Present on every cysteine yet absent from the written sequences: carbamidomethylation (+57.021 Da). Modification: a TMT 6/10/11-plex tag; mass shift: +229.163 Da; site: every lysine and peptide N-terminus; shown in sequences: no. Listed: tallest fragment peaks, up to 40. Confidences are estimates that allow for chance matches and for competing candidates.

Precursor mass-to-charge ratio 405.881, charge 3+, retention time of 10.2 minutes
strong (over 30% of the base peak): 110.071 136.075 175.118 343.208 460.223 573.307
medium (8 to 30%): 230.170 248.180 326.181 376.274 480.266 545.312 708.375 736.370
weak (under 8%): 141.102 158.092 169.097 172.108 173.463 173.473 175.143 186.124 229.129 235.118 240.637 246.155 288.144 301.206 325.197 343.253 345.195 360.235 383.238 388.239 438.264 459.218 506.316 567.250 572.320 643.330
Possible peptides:
* DDIYHPAR: 0.99
Formula: C51[13C]4H83N14[15N]O16
Backbone bonds with an ion: 7 of 7
From protein: alpha-1,2-Mannosidase (CTHT_0058730, G0SCX7)
Residues whose order the peaks leave open: none
Assigned peaks:
175.118	y1
246.155	y2
343.208	y3
172.108	y3^2+
480.266	y4
240.637	y4^2+
643.330	y5
345.195	b1
460.223	b2
573.307	b3
736.370	b4
158.092	y1-NH3
229.129	y2-NH3
325.197	y3-H2O
326.181	y3-NH3
545.312	a3
708.375	a4
141.102	int PA-CO
169.097	int PA
235.118	int HP
110.071	imm H
136.075	imm Y
230.170	intact tag

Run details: The sample was taken from Thermochaetoides thermophila. Experimental condition: strain: CGMCC 3.17990; material: mycelium; medium: CCM medium; time: 3 days growth; temperature: 30, 50 and 55 °C mixed in one TMT set; fraction: 6. Proteolysis was carried out with trypsin. Acquisition details: instrument Q Exactive Plus, fragmentation HCD.